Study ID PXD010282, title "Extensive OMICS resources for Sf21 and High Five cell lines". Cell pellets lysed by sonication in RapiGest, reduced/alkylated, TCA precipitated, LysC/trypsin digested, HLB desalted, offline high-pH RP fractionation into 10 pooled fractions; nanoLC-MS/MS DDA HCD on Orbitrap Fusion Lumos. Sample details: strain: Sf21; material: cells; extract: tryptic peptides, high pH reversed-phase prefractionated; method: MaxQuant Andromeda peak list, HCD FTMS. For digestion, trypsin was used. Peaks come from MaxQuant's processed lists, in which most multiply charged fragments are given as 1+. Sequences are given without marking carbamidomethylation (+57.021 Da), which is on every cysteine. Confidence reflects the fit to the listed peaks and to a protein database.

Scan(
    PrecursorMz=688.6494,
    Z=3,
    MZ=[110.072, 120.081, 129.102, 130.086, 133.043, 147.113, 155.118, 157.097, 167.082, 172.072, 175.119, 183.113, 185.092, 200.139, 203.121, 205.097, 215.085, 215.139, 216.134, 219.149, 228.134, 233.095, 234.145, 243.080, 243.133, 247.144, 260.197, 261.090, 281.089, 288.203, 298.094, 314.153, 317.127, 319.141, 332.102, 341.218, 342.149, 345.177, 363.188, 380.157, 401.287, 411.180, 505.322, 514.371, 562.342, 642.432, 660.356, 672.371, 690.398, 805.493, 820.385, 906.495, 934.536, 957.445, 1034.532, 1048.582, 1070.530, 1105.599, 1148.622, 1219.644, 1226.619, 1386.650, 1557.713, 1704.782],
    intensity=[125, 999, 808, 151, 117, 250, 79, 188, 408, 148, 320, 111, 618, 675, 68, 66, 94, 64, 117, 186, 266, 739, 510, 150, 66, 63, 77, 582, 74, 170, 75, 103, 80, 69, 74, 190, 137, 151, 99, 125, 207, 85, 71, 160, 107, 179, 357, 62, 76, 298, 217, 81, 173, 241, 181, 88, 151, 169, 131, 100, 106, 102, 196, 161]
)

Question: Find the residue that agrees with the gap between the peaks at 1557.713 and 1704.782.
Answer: Between the peaks lies a gap of 147.069, matching phenylalanine (F), for which the residue mass is 147.068.

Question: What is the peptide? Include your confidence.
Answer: EMVFGNCGVLHCPSLESK, probability 0.99

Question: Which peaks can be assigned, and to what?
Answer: 120.081 is immonium F | 129.102 is y1-18 | 233.095 is a2 | 185.092 is int(PS) | 261.090 is b2 | 234.145 is y2 | 167.082 is int(PS-18) | 660.356 is y6 | 147.113 is y1 | 957.445 is y8 | 820.385 is y7 | 1557.713 is y14 | 157.097 is int(GV) | 219.149 is int(VF-28) | 1704.782 is y15 | 130.086 is y1-17 | 1070.530 is y9 | 345.177 is y3-18 | 243.080 is b2-18 | 172.072 is int(GN) | 342.149 is b3-18 | 110.072 is immonium H | 133.043 is immonium C(cam) | 216.134 is y2-18 | 1226.619 is y11 | 1386.650 is y12 | 363.188 is y3 | 411.180 is int(LHC) | 317.127 is int(CGV) | 298.094 is int(HC) | 332.102 is int(GNC) | 319.141 is int(FGN) | 205.097 is int(FG) | 243.133 is int(LE) | 215.139 is int(LE-28) | 247.144 is int(VF)